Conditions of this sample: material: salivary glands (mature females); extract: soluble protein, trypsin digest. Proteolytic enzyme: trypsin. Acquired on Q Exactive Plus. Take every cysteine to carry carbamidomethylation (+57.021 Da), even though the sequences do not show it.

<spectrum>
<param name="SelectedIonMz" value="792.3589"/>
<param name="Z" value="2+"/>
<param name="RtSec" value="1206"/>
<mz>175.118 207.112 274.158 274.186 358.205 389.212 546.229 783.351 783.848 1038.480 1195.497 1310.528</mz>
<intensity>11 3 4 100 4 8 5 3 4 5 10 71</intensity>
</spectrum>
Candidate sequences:
1) MREEGFVSGSDDVR: strong
Molecular formula: C64H102N20O25S; Calculated mass: 1582.7046 Da; Intensity explained: 95%; Bond coverage: 4 of 13; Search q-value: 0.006; Measured neutral mass: 1582.703 Da
What each peak is: 175.118 (y1), 274.186 (y2), 389.212 (y3), 1038.480 (y10), 546.229 (b4), 1195.497 (b11), 1310.528 (b12), 783.351 (prec-H2O++), 783.848 (prec-NH3++)